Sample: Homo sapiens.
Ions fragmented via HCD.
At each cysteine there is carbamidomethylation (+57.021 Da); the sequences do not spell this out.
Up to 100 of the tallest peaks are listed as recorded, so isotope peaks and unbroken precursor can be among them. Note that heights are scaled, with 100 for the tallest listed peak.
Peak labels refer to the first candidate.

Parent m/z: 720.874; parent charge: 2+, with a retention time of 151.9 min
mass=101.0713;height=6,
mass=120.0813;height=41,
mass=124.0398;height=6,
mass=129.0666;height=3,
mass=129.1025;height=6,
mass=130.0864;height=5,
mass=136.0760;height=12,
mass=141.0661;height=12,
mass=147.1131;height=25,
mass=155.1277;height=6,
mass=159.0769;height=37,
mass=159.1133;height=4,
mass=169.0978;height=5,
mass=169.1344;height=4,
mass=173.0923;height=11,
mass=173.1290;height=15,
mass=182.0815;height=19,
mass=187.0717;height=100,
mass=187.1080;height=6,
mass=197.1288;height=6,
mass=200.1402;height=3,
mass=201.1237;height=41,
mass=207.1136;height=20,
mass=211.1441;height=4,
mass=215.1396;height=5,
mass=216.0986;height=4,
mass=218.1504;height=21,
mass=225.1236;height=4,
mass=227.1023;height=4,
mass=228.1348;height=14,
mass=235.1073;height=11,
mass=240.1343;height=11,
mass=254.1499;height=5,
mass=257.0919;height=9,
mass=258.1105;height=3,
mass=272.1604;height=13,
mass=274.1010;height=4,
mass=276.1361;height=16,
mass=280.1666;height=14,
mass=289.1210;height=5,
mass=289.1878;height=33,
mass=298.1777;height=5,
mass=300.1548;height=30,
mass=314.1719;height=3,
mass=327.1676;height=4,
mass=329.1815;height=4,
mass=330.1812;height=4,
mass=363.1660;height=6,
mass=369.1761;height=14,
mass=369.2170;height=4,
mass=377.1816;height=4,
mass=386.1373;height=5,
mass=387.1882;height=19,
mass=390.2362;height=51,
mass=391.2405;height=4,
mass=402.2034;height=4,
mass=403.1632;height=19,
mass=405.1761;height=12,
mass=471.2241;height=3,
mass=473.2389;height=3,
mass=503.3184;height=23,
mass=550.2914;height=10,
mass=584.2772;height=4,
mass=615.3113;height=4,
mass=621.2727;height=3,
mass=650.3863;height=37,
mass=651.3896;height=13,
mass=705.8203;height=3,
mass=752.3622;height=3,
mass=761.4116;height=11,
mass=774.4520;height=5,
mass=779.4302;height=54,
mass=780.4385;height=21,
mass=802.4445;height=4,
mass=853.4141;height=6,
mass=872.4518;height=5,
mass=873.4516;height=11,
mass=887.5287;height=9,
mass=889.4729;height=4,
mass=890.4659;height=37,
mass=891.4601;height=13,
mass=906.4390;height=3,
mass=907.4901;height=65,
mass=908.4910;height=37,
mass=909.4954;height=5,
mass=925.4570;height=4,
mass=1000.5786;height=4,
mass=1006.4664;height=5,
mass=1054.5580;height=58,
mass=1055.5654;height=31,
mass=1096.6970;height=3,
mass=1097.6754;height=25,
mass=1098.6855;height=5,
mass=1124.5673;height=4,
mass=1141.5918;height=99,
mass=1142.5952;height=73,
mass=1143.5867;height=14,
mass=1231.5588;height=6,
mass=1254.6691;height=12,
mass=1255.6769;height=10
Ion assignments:
ion	m/z
y1 +K	147.1131
y2 +A	218.1504
y3 +A	289.1878
y4 +T	390.2362
y5 +L	503.3184
y6 +F	650.3863
y7 +E	779.4302
y8 +Q	907.4901
y9 +F	1054.5580
y10 +S	1141.5918
y11 +I	1254.6691
b2 +GE	187.0717
b3 +I	300.1548
b4 +S	387.1882
y1-H2O	129.1025
y1-NH3	130.0864
y2-H2O	200.1402
y2-NH3	201.1237
y8-H2O	889.4729
y8-NH3	890.4659
y10-NH3	1124.5673
b4-H2O	369.1761
a2	159.0769
a3	272.1604
internal TA	173.0923
internal LT-H2O	197.1288
internal SF-CO	207.1136
internal LT	215.1396
internal SF	235.1073
internal QE	258.1105
internal FQ	276.1361
internal SFQ	363.1660
internal FQE	405.1761
Imm-Q	101.0713
Imm-F	120.0813
y4 13C	391.2405
y6 13C	651.3896
y7 13C	780.4385
y8 13C	908.4910
y8 13C2	909.4954
y9 13C	1055.5654
y10 13C	1142.5952
y11 13C	1255.6769
Peptide matches:
1. GEISFQEFLTAAK 99%
Molecular formula: C66H101N15O21 | Bond coverage: 11 of 12 | Precursor neutral mass: 1439.733 Da | Residues whose order the peaks leave open: G1-E2